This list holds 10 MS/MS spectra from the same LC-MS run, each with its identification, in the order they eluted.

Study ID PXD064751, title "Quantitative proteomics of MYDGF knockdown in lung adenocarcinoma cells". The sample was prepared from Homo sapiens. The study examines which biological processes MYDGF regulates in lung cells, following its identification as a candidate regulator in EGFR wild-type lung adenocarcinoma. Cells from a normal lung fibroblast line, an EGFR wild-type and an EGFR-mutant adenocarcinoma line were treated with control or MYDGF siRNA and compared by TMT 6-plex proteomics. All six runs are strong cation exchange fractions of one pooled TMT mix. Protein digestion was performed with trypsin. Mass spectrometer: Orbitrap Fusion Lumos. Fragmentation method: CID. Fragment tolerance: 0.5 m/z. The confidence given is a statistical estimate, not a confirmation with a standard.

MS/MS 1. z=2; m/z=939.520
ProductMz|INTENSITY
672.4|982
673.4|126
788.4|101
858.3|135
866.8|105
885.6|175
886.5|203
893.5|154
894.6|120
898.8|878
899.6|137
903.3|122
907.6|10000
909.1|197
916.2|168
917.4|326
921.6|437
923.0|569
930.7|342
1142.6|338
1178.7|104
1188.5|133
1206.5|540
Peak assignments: 672.4 is y4, 886.5 is y6, 1206.5 is b9, 930.7 is parent-18(2+), 673.4 is y4 M+1
Top hit: [TMT6plex]-TNQNTGM[Oxidation]TLPAQK[TMT6plex]
Est. probability: 90%
Modifications: a TMT 6/10/11-plex tag on the N-terminus, oxidation on M7 and a TMT 6/10/11-plex tag on K13 | Matched intensity: 13% | Observed mass: 1877.025 Da

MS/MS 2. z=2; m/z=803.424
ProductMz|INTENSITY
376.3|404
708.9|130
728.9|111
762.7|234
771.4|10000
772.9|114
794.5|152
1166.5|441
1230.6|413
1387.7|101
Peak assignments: 376.3 is y1, 1230.6 is b7
Top hit: [Acetyl]-M[Oxidation]QNYK[TMT6plex]YDK[TMT6plex]
Est. probability: 90%
Modifications: acetylation on the N-terminus, oxidation on M1, a TMT 6/10/11-plex tag on K5 and a TMT 6/10/11-plex tag on K8 | Matched intensity: 7% | Observed mass: 1604.833 Da

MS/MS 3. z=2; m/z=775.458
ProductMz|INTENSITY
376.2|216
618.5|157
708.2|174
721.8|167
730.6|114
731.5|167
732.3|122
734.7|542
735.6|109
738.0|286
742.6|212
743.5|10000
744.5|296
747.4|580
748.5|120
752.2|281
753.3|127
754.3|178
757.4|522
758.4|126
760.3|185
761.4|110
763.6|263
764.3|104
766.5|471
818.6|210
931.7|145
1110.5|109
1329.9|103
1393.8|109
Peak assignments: 376.2 is y1, 818.6 is y5, 766.5 is parent-18(2+)
Top hit: [TMT6plex]-M[Oxidation]NQLSLLEK[TMT6plex]
Est. probability: 90%
Modifications: a TMT 6/10/11-plex tag on the N-terminus, oxidation on M1 and a TMT 6/10/11-plex tag on K9 | Matched intensity: 6% | Observed mass: 1548.901 Da

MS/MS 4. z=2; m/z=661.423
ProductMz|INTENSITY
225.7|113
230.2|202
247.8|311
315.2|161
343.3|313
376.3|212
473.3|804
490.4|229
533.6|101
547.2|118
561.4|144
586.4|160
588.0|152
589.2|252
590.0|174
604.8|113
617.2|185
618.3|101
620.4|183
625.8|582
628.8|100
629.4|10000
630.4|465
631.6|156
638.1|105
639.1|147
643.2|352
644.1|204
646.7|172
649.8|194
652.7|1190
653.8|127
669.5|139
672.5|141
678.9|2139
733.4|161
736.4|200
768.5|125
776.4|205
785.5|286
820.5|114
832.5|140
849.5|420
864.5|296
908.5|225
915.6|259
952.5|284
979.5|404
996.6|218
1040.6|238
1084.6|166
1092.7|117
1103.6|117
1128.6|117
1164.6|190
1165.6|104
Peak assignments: 376.3 is y1, 473.3 is y2, 979.5 is y6, 343.3 is b1, 849.5 is b5, 652.7 is parent-18(2+)
Top hit: [TMT6plex]-IFVM[Oxidation]IPK[TMT6plex]
Est. probability: 90%
Modifications: a TMT 6/10/11-plex tag on the N-terminus, oxidation on M4 and a TMT 6/10/11-plex tag on K7 | Matched intensity: 14% | Observed mass: 1320.831 Da

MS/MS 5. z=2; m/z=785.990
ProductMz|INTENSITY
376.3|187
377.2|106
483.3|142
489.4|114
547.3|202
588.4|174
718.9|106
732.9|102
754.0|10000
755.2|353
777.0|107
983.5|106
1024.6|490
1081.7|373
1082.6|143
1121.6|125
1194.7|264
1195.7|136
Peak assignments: 376.3 is y1, 489.4 is y2, 588.4 is y3, 1024.6 is y7, 1081.7 is y8, 1194.7 is y9, 547.3 is b3, 983.5 is b7, 1195.7 is b9
Top hit: [TMT6plex]-M[Oxidation]LGPPLEVLK[TMT6plex]
Est. probability: 90%
Modifications: a TMT 6/10/11-plex tag on the N-terminus, oxidation on M1 and a TMT 6/10/11-plex tag on K10 | Matched intensity: 15% | Observed mass: 1569.965 Da

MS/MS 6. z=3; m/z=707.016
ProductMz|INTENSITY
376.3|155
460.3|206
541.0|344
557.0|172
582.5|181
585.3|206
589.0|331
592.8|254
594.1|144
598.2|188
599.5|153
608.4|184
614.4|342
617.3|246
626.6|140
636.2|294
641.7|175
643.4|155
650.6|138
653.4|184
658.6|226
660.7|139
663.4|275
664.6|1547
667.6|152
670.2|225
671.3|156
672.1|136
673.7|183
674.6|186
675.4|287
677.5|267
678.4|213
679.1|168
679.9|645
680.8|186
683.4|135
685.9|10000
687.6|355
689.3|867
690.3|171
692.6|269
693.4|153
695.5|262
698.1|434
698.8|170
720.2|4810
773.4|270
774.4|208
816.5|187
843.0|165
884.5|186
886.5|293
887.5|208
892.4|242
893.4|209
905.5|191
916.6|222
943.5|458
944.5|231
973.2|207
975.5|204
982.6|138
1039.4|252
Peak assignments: 892.4 is y6, 1039.4 is y7, 589.0 is y8(2+), 617.3 is y9(2+), 460.3 is b2, 773.4 is b5, 886.5 is b6, 943.5 is b7, 541.0 is b8(2+), 614.4 is b9(2+), 916.6 is b13(2+), 887.5 is b6 M+1, 944.5 is b7 M+1
Top hit: [TMT6plex]-DDLEALGHM[Oxidation]FM[Oxidation]YFLR
Est. probability: 90%
Modifications: a TMT 6/10/11-plex tag on the N-terminus, oxidation on M9 and oxidation on M11 | Matched intensity: 12% | Observed mass: 2118.026 Da

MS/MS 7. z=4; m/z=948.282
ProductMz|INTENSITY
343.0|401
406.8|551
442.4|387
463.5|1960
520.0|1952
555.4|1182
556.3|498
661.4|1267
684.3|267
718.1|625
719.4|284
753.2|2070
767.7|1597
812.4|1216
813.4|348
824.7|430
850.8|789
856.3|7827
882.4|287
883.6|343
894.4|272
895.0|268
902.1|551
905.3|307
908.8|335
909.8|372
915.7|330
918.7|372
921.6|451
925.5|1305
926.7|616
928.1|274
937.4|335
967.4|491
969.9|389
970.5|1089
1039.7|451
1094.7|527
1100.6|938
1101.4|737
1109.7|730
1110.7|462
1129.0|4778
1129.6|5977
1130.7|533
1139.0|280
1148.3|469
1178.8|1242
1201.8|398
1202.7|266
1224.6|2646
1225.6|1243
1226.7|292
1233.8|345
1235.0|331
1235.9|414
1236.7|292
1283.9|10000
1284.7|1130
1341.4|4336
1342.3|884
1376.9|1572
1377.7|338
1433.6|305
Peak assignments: 1129.0 is y17(2+), 753.2 is y17(3+), 1178.8 is y18(2+), 1283.9 is y20(2+), 856.3 is y20(3+), 1341.4 is y21(2+), 1376.9 is y22(2+), 442.4 is b2, 684.3 is b4, 812.4 is b5, 925.5 is b6, 463.5 is b6(2+), 520.0 is b7(2+), 1109.7 is b8, 555.4 is b8(2+), 1224.6 is b9, 767.7 is b12(2+), 970.5 is y8-18, 661.4 is b10(2+) or y6-17, 813.4 is b5 M+1, 1110.7 is b8 M+1, 1225.6 is b9 M+1
Top hit: [TMT6plex]-LVNQQLLADPLVPPQLTIK[TMT6plex]DFYM[Oxidation]TDSISR
Est. probability: 90%
Modifications: a TMT 6/10/11-plex tag on the N-terminus, a TMT 6/10/11-plex tag on K19 and oxidation on M23 | Matched intensity: 67% | Observed mass: 3789.099 Da

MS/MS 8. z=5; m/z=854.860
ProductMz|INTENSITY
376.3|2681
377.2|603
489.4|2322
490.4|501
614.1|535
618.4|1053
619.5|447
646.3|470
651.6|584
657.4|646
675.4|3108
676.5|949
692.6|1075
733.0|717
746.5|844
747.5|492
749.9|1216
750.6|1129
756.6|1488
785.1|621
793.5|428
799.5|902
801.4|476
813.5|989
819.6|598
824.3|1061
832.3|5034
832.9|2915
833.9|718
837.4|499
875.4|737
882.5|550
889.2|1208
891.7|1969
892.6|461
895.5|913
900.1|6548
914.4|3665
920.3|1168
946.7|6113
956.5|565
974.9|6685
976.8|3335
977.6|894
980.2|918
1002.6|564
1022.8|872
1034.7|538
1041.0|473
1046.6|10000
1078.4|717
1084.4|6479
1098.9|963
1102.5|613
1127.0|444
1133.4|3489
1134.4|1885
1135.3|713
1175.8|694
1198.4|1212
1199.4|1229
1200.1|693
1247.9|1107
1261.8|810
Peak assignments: 376.3 is y1, 489.4 is y2, 618.4 is y3, 675.4 is y4, 746.5 is y5, 889.2 is y14(2+), 1002.6 is y16(2+), 1102.5 is y18(2+), 801.4 is b5, 692.6 is b10(2+), 749.9 is b11(2+), 891.7 is b14(2+), 920.3 is b15(2+), 976.8 is b16(2+), 1098.9 is b18(2+), 1198.4 is b20(2+), 1247.9 is b21(2+), 657.4 is y4-18, 619.5 is y3 M+1, 676.5 is y4 M+1, 747.5 is y5 M+1
Top hit: [TMT6plex]-M[Oxidation]LVVLLQANRDPDAGIDEAQVEQDAQALFQAGELK[TMT6plex]
Est. probability: 99%
Modifications: a TMT 6/10/11-plex tag on the N-terminus, oxidation on M1 and a TMT 6/10/11-plex tag on K35 | Matched intensity: 26% | Observed mass: 4269.264 Da

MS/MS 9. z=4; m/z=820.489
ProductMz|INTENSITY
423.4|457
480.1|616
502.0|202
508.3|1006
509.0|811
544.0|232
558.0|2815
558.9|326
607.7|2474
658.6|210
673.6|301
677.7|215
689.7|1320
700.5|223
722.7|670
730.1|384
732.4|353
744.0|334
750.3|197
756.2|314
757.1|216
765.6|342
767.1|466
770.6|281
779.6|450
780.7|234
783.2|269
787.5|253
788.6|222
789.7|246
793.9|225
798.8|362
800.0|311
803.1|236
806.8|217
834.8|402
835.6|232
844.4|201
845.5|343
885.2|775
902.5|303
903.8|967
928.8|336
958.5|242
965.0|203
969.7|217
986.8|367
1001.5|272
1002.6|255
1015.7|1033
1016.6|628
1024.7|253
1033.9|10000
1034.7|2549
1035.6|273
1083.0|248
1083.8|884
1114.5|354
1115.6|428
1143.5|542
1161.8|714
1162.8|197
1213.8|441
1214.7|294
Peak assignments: 885.2 is y14(2+), 1033.9 is y17(2+), 689.7 is y17(3+), 732.4 is b4, 845.5 is b5, 958.5 is b6, 1015.7 is b7, 508.3 is b7(2+), 1114.5 is b8, 558.0 is b8(2+), 1213.8 is b9, 607.7 is b9(2+), 1016.6 is b7 M+1, 1214.7 is b9 M+1
Top hit: [TMT6plex]-FINQLLGVVPLSTPTEDK[TMT6plex]LALPADIR
Est. probability: 90%
Modifications: a TMT 6/10/11-plex tag on the N-terminus and a TMT 6/10/11-plex tag on K18 | Matched intensity: 53% | Observed mass: 3277.927 Da

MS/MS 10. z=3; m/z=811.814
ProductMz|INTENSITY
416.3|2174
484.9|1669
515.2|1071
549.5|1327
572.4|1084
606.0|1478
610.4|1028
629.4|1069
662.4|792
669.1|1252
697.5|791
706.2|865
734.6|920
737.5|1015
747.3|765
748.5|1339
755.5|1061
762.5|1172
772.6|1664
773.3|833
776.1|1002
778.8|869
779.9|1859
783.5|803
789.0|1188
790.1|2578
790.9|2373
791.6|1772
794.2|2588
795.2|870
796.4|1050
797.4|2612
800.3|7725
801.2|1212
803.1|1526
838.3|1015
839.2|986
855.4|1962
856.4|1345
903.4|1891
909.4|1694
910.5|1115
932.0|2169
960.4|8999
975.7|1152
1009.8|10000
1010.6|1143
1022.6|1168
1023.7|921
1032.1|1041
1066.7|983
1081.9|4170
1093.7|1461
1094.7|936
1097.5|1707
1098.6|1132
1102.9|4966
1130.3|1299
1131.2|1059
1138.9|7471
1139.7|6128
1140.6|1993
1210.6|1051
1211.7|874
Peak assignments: 697.5 is y6, 669.1 is y13(2+), 903.4 is y17(2+), 960.4 is y19(2+), 1009.8 is y20(2+), 416.3 is b1, 515.2 is b2, 572.4 is b3, 629.4 is b4, 1097.5 is b8, 1210.6 is b9, 662.4 is b10(2+), 975.7 is b17(2+), 1032.1 is b18(2+), 1081.9 is b19(2+), 1130.3 is b20(2+), 790.1 is y15(2+) or b13(2+), 855.4 is y8 or b6, 1098.6 is b8 M+1, 1211.7 is b9 M+1
Top hit: [TMT6plex]-WVGGPEIELIAIATGGRIVPR
Est. probability: 99%
Modifications: a TMT 6/10/11-plex tag on the N-terminus | Matched intensity: 37% | Observed mass: 2432.420 Da